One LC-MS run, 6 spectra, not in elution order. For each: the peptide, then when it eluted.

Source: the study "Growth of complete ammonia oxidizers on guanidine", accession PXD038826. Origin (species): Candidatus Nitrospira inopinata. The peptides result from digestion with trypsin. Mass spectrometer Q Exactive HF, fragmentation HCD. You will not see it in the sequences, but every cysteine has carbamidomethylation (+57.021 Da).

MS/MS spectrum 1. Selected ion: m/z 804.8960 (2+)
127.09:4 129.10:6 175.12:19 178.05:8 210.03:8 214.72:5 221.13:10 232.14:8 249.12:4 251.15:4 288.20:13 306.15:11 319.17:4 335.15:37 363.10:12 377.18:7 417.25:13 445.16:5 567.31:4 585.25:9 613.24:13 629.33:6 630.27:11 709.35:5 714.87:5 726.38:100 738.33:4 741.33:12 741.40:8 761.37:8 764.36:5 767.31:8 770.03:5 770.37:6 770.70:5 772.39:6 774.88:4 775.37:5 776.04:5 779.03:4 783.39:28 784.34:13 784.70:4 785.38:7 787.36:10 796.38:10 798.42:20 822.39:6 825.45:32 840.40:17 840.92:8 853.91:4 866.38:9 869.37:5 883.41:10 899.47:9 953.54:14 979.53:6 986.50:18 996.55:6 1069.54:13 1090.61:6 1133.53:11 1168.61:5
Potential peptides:
1) TFGAVM(+15.99)STGPNAGQVR (0.99)
Annotated peaks:
127.09 4 ?
129.10 6 ?
175.12 19 y1
178.05 8 ?
210.03 8 ?
214.72 5 ?
221.13 10 a2
232.14 8 ?
249.12 4 b2
251.15 4 ?
288.20 13 ?
306.15 11 b3
319.17 4 ?
335.15 37 ?
363.10 12 ?
377.18 7 b4
417.25 13 ?
445.16 5 ?
567.31 4 ?
585.25 9 ?
613.24 13 ?
629.33 6 ?
630.27 11 ?
709.35 5 ?
714.87 5 ?
726.38 100 ?
738.33 4 ?
741.33 12 ?
741.40 8 y7
761.37 8 ?
764.36 5 ?
767.31 8 ?
770.03 5 ?
770.37 6 ?
770.70 5 ?
772.39 6 ?
774.88 4 ?
775.37 5 ?
776.04 5 ?
779.03 4 ?
783.39 28 ?
784.34 13 ?
784.70 4 ?
785.38 7 ?
787.36 10 ?
796.38 10 prec-NH3²⁺
798.42 20 y8
822.39 6 ?
825.45 32 ?
840.40 17 ?
840.92 8 ?
853.91 4 ?
866.38 9 ?
869.37 5 ?
883.41 10 ?
899.47 9 y9
953.54 14 ?
979.53 6 ?
986.50 18 y10
996.55 6 ?
1069.54 13 y11-CH4SO
1090.61 6 ?
1133.53 11 y11
1168.61 5 y12-CH4SO
Elution time: 22.1 minutes

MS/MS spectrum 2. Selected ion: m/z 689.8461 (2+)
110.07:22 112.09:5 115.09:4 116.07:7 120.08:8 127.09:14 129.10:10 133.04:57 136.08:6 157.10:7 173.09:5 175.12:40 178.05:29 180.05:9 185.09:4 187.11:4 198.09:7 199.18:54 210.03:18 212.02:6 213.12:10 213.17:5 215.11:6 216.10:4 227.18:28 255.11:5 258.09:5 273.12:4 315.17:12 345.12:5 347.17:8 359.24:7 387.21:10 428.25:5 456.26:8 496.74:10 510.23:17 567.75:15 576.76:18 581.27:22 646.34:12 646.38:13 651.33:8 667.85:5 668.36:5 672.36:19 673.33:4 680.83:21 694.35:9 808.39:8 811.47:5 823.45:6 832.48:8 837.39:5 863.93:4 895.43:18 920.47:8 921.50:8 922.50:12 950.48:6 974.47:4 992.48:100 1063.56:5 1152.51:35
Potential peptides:
1) LICPSNLAYGDR (0.99)
Annotated peaks:
110.07 22 ?
112.09 5 imm(R-NH3)
115.09 4 ?
116.07 7 ?
120.08 8 ?
127.09 14 ?
129.10 10 ?
133.04 57 imm(C(cam))
136.08 6 imm(Y)
157.10 7 internal PS-CO
173.09 5 ?
175.12 40 y1
178.05 29 ?
180.05 9 ?
185.09 4 internal PS
187.11 4 ?
198.09 7 ?
199.18 54 a2
210.03 18 ?
212.02 6 ?
213.12 10 ?
213.17 5 ?
215.11 6 ?
216.10 4 ?
227.18 28 b2
255.11 5 ?
258.09 5 internal CP
273.12 4 y2-NH3
315.17 12 internal SNL
345.12 5 internal CPS
347.17 8 y3
359.24 7 ?
387.21 10 b3
428.25 5 ?
456.26 8 ?
496.74 10 y9²⁺
510.23 17 y4
567.75 15 y10-H2O²⁺
576.76 18 y10²⁺
581.27 22 y5
646.34 12 ?
646.38 13 ?
651.33 8 ?
667.85 5 ?
668.36 5 ?
672.36 19 ?
673.33 4 ?
680.83 21 prec-H2O²⁺
694.35 9 y6
808.39 8 y7
811.47 5 ?
823.45 6 ?
832.48 8 ?
837.39 5 ?
863.93 4 ?
895.43 18 y8
920.47 8 ?
921.50 8 ?
922.50 12 ?
950.48 6 ?
974.47 4 y9-H2O
992.48 100 y9
1063.56 5 ?
1152.51 35 y10
Elution time: 31.8 minutes

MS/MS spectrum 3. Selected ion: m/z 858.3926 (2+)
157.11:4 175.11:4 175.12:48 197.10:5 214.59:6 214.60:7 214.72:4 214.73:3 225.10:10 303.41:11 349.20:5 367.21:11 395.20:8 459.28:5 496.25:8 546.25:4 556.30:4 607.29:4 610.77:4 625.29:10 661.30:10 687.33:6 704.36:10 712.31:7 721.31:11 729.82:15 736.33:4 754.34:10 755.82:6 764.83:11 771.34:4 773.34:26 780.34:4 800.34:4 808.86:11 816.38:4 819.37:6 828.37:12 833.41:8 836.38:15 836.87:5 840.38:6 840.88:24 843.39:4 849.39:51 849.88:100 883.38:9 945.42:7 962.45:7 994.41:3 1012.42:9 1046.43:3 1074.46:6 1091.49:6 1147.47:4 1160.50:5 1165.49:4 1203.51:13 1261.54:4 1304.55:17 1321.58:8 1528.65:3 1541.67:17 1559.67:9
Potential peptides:
1) VASHTEEEEMNQRR (0.99)
Annotated peaks:
157.11 4 y1-H2O
175.11 4 ?
175.12 48 y1
197.10 5 internal SH-CO
214.59 6 ?
214.60 7 ?
214.72 4 ?
214.73 3 ?
225.10 10 internal SH
303.41 11 ?
349.20 5 ?
367.21 11 a4
395.20 8 b4
459.28 5 y3
496.25 8 b5
546.25 4 y8²⁺
556.30 4 y4-NH3
607.29 4 b6-H2O
610.77 4 y9²⁺
625.29 10 b6
661.30 10 y10²⁺
687.33 6 y5-NH3
704.36 10 y5
712.31 7 ?
721.31 11 y11-NH3²⁺
729.82 15 y11²⁺
736.33 4 b7-H2O
754.34 10 b7
755.82 6 ?
764.83 11 y12-NH3²⁺
771.34 4 b13²⁺
773.34 26 y12²⁺
780.34 4 ?
800.34 4 y13-NH3²⁺
808.86 11 y13²⁺
816.38 4 y6-NH3
819.37 6 ?
828.37 12 ?
833.41 8 y6
836.38 15 ?
836.87 5 ?
840.38 6 ?
840.88 24 ?
843.39 4 ?
849.39 51 prec-H2O²⁺
849.88 100 prec-NH3²⁺
883.38 9 b8
945.42 7 y7-NH3
962.45 7 y7
994.41 3 b9-H2O
1012.42 9 b9
1046.43 3 ?
1074.46 6 y8-NH3
1091.49 6 y8
1147.47 4 ?
1160.50 5 ?
1165.49 4 ?
1203.51 13 y9-NH3
1261.54 4 ?
1304.55 17 y10-NH3
1321.58 8 y10
1528.65 3 y12-NH3
1541.67 17 b13
1559.67 9 ?
Elution time: 9.6 minutes

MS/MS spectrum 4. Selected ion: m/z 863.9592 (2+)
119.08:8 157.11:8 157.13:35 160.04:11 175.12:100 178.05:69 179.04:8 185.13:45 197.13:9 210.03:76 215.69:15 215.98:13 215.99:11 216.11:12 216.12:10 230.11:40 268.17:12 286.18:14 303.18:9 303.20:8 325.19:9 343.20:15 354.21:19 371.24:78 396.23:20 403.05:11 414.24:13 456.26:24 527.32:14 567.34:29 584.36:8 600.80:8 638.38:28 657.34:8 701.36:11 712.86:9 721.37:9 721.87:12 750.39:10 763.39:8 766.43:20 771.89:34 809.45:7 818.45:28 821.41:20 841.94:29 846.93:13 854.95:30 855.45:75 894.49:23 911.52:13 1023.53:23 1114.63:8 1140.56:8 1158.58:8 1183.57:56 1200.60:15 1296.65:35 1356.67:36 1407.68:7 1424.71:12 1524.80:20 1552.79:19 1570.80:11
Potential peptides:
1) ALTQLCEQQAGRPVR (0.99)
Annotated peaks:
119.08 8 ?
157.11 8 y1-H2O
157.13 35 a2
160.04 11 ?
175.12 100 y1
178.05 69 ?
179.04 8 ?
185.13 45 b2
197.13 9 internal PV
210.03 76 ?
215.69 15 ?
215.98 13 ?
215.99 11 ?
216.11 12 ?
216.12 10 ?
230.11 40 internal TQ
268.17 12 b3-H2O
286.18 14 b3
303.18 9 ?
303.20 8 ?
325.19 9 internal LTQ-H2O
343.20 15 internal LTQ
354.21 19 y3-NH3
371.24 78 y3
396.23 20 b4-H2O
403.05 11 ?
414.24 13 b4
456.26 24 y8²⁺
527.32 14 b5
567.34 29 y5-NH3
584.36 8 y5
600.80 8 y10²⁺
638.38 28 y6-NH3
657.34 8 y11²⁺
701.36 11 ?
712.86 9 y12-NH3²⁺
721.37 9 y12²⁺
721.87 12 y12²⁺ M+1
750.39 10 ?
763.39 8 y13-NH3²⁺
766.43 20 y7-NH3
771.89 34 y13²⁺
809.45 7 ?
818.45 28 ?
821.41 20 ?
841.94 29 ?
846.93 13 ?
854.95 30 prec-H2O²⁺
855.45 75 prec-NH3²⁺
894.49 23 y8-NH3
911.52 13 y8
1023.53 23 y9-NH3
1114.63 8 ?
1140.56 8 ?
1158.58 8 ?
1183.57 56 y10-NH3
1200.60 15 y10
1296.65 35 y11-NH3
1356.67 36 b12
1407.68 7 ?
1424.71 12 y12-NH3
1524.80 20 a14
1552.79 19 b14
1570.80 11 ?
Elution time: 18.5 minutes

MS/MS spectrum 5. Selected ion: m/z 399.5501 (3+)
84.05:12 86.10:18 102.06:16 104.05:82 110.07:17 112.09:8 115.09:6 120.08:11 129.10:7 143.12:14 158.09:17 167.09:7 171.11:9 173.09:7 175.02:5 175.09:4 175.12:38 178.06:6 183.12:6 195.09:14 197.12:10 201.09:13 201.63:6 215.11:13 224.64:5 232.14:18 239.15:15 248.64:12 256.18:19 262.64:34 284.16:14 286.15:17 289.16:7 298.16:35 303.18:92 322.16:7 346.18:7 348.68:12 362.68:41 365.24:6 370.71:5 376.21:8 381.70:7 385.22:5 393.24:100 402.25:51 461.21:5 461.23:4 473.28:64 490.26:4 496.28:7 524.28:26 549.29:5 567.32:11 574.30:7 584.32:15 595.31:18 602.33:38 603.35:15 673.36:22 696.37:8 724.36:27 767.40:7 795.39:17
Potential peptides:
1) VRHMAEAVAGR (0.99)
Annotated peaks:
84.05 12 imm(E-H2O)
86.10 18 ?
102.06 16 imm(E)
104.05 82 imm(M)
110.07 17 imm(H)
112.09 8 imm(R-NH3)
115.09 6 ?
120.08 11 ?
129.10 7 ?
143.12 14 internal AV-CO
158.09 17 y1-NH3
167.09 7 ?
171.11 9 internal AV
173.09 7 internal AE-CO
175.02 5 ?
175.09 4 ?
175.12 38 y1
178.06 6 ?
183.12 6 ?
195.09 14 ?
197.12 10 b3²⁺
201.09 13 internal AE
201.63 6 y4²⁺
215.11 13 y2-NH3
224.64 5 ?
232.14 18 y2
239.15 15 b2-NH3
248.64 12 ?
256.18 19 b2
262.64 34 b4²⁺
284.16 14 ?
286.15 17 y3-NH3
289.16 7 ?
298.16 35 b5²⁺
303.18 92 y3
322.16 7 ?
346.18 7 ?
348.68 12 ?
362.68 41 b6²⁺
365.24 6 a3
370.71 5 ?
376.21 8 b3-NH3
381.70 7 ?
385.22 5 y4-NH3
393.24 100 b3
402.25 51 y4
461.21 5 ?
461.23 4 ?
473.28 64 y5
490.26 4 ?
496.28 7 a4
524.28 26 b4
549.29 5 y10²⁺
567.32 11 a5
574.30 7 ?
584.32 15 y6-H2O
595.31 18 b5
602.33 38 y6
603.35 15 ?
673.36 22 y7
696.37 8 a6
724.36 27 b6
767.40 7 a7
795.39 17 b7
Elution time: 10.5 minutes

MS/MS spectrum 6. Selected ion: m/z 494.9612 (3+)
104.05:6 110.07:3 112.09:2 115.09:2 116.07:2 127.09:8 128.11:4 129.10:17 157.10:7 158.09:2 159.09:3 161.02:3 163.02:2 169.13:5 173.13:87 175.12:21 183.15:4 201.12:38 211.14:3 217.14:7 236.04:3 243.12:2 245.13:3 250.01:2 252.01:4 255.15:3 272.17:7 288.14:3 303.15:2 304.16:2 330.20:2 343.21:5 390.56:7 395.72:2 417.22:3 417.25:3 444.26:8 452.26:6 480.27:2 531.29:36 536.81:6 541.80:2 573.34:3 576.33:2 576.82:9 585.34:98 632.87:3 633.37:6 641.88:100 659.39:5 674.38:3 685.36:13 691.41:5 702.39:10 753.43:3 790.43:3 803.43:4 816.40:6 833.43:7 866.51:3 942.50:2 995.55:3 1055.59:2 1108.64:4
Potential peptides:
1) TVLPLRETGVLER (0.99)
Annotated peaks:
104.05 6 ?
110.07 3 ?
112.09 2 imm(R-NH3)
115.09 2 ?
116.07 2 ?
127.09 8 ?
128.11 4 ?
129.10 17 internal GV-CO
157.10 7 internal GV
158.09 2 y1-NH3
159.09 3 ?
161.02 3 ?
163.02 2 ?
169.13 5 ?
173.13 87 a2
175.12 21 y1
183.15 4 internal LP-CO
201.12 38 b2
211.14 3 internal LP
217.14 7 ?
236.04 3 ?
243.12 2 ?
245.13 3 ?
250.01 2 ?
252.01 4 ?
255.15 3 ?
272.17 7 ?
288.14 3 ?
303.15 2 ?
304.16 2 y2
330.20 2 ?
343.21 5 ?
390.56 7 y10³⁺
395.72 2 ?
417.22 3 ?
417.25 3 y3
444.26 8 ?
452.26 6 ?
480.27 2 y8²⁺
531.29 36 ?
536.81 6 y9²⁺
541.80 2 ?
573.34 3 y5
576.33 2 y10-H2O²⁺
576.82 9 y10-NH3²⁺
585.34 98 y10²⁺
632.87 3 y11-H2O²⁺
633.37 6 y11-NH3²⁺
641.88 100 y11²⁺
659.39 5 ?
674.38 3 y6
685.36 13 ?
691.41 5 y12²⁺
702.39 10 ?
753.43 3 ?
790.43 3 ?
803.43 4 y7
816.40 6 ?
833.43 7 ?
866.51 3 ?
942.50 2 y8-NH3
995.55 3 ?
1055.59 2 y9-NH3
1108.64 4 ?
Elution time: 31.9 minutes